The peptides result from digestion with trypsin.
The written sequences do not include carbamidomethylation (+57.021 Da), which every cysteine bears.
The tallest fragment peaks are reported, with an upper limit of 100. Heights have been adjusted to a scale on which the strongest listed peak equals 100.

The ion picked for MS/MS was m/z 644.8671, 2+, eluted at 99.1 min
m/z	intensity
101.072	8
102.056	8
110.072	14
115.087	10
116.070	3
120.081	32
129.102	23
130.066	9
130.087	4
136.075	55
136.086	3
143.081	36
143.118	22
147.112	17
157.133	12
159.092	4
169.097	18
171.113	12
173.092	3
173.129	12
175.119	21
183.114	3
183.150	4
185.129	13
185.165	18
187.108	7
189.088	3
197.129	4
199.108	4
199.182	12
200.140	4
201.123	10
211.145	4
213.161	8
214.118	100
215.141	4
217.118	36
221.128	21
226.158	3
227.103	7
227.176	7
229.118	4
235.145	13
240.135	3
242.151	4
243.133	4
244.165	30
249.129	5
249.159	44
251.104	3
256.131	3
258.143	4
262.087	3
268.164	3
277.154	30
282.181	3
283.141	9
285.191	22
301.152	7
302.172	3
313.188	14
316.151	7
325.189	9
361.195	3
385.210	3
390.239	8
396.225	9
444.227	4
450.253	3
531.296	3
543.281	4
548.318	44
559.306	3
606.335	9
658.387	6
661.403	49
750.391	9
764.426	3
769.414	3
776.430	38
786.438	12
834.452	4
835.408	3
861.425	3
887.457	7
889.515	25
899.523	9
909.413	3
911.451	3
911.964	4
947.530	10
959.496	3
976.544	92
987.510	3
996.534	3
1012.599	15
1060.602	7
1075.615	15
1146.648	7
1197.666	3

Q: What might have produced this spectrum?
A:
#1 AAAVSLDIPLYR 0.99

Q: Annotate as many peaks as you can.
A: y_1 +R (175.119), y_4 +PLY (548.318), y_5 +I (661.403), y_6 +D (776.430), y_7 +L (889.515), y_8 +S (976.544), y_9 +V (1075.615), y_10 +A (1146.648), b_2 +AA (143.081), b_3 +A (214.118), b_4 +V (313.188), y_4-NH3 (531.296), a_2 (115.087), a_4 (285.191), internal-AV-CO (143.118), internal-VS-H2O (169.097), internal-AV (171.113), internal-SL-CO (173.129), internal-SL-H2O (183.114), internal-IP-CO (183.150), internal-VS (187.108), internal-SL (201.123), internal-IP (211.145), internal-LD (229.118), internal-AVS-H2O (240.135), internal-AAV (242.151), internal-LY-CO (249.159), internal-AVS (258.143), internal-LY (277.154), internal-SLD (316.151), Imm-Y (136.075)
Probable co-eluting peptide: IAEYM(+15.99)NHLIDIGVAGFR, 3+, precursor 645.67. Ions: b_2 (185.129), y_6 (606.335), y_8 (834.452), y_9 (947.530), y_11 (1197.666)